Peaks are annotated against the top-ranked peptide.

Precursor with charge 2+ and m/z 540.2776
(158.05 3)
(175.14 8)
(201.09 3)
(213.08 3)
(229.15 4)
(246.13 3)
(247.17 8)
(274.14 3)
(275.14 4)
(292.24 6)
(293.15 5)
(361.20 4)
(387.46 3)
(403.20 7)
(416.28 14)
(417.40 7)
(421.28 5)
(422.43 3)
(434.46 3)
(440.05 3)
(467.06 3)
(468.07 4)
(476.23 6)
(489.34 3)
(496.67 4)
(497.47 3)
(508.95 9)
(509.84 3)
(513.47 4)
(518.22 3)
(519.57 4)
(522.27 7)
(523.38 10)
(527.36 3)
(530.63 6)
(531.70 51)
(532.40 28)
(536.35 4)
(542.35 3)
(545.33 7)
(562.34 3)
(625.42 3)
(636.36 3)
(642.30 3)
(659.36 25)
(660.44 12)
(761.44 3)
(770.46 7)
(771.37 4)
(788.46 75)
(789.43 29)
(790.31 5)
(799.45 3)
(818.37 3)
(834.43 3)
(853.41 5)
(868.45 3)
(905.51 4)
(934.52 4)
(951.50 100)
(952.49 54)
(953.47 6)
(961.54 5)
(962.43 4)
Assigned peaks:
- 175.14: y1
- 229.15: y2-NH3
- 246.13: y2
- 274.14: b2-H2O
- 275.14: b2-NH3
- 292.24: b2
- 403.20: b3-H2O
- 416.28: y4
- 421.28: b3
- 518.22: b4-NH3
- 527.36: y5-H2O
- 531.70: prec-H2O++
- 545.33: y5
- 636.36: a5
- 642.30: y6-NH3
- 659.36: y6
- 660.44: y6 M+1
- 770.46: y7-H2O
- 788.46: y7
- 789.43: y7 M+1
- 834.43: b7
- 905.51: b8
- 934.52: y8-NH3
- 951.50: y8
- 952.49: y8 M+1
Match: KYENEGIAR - 99%
PTMs: none
Elemental formula: C46H74N14O16
Mass error: -0.1 ppm
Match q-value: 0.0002
Neutral mass: 1078.541 Da
Residues the ladder does not order: G6-I7

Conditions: The sample: organism: enrichment culture (Acetobacterium wieringae and Comamonas sp.); material: cells; medium: H2/bicarbonate minimal medium; treatment: no isoprene; time: 10 days. Digestion was done with trypsin. These are HCD spectra acquired on Orbitrap Fusion Lumos. Fragment m/z values are accurate only to about 0.5.